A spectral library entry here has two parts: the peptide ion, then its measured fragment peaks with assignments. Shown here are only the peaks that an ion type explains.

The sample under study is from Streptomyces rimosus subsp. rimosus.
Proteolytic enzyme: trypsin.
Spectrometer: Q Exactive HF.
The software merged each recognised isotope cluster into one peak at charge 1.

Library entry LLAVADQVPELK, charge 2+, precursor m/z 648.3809
101.072(13) immonium Q
129.103(21) y1-H2O
143.118(27) AV-CO internal
147.113(10) y1
171.113(17) AV internal
185.129(9) LA internal
199.181(69) a2
227.103(9) PE internal
227.176(72) b2
260.198(20) y2
284.197(8) LAV internal
298.213(44) b3
315.132(11) ADQ internal
340.188(11) PEL internal
486.294(100) y4
585.365(9) y5
828.451(18) y7
899.486(44) y8
998.553(16) y9
1069.592(31) y10
Match probability: 0.99

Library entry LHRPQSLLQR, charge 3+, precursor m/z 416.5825
110.072(12) immonium H
158.093(3) y1-NH3
175.120(34) y1
223.156(3) a2
251.151(5) b2
294.169(4) HR internal
303.178(4) y2
529.348(3) y4
616.379(5) y5
691.401(3) a6
719.398(6) b6
841.491(12) y7
980.566(4) y8-NH3
997.593(31) y8
1117.632(10) y9-NH3
1134.653(100) y9
1247.741(4) precursor
Match probability: 0.99

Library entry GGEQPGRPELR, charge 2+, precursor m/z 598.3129
84.045(1) immonium E-H2O
86.097(1) immonium L/I
101.072(4) immonium Q
102.056(2) immonium E
112.088(2) immonium R-NH3
115.051(2) b2
175.119(11) y1
244.093(4) b3
288.204(14) y2
467.767(1) y8-H2O++
514.299(5) y4
682.329(2) b7
710.399(2) y6-NH3
807.448(11) y7-NH3
824.472(4) y7
880.426(2) a9
908.423(10) b9
935.507(3) y8-NH3
952.534(6) y8
993.513(1) a10
1021.511(3) b10
1195.617(100) precursor
Match probability: 0.99